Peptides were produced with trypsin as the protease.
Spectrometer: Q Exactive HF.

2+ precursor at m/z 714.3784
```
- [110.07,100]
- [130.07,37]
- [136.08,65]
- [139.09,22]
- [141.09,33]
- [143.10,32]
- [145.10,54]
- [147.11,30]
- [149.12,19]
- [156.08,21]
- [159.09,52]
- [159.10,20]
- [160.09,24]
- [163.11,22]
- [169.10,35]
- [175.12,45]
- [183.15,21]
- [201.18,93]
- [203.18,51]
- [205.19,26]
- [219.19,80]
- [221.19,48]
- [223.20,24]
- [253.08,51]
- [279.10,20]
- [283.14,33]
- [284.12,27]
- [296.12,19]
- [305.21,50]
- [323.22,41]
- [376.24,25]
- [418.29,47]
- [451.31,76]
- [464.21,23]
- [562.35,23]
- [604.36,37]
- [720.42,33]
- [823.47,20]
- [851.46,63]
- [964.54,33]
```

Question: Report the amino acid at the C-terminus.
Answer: Y, tyrosine.

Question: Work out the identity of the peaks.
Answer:
y2	296.12
y4	464.21
b3	562.35
b5	720.42
b6	851.46
b7	964.54
y2-NH3	279.10
a6	823.47
immonium Y	136.08

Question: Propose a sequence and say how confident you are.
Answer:
#1 [+304.2054]-TGVTGMLPANY [99%]

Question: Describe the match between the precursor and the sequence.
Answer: Referenced to the computed m/z of 714.3789, the error is -0.7 ppm.

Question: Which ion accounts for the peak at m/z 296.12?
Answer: The ion y2 gives the peak at m/z 296.12; it corresponds to the last 2 residues (NY), charge 1+.

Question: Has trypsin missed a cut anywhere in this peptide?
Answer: No site was missed.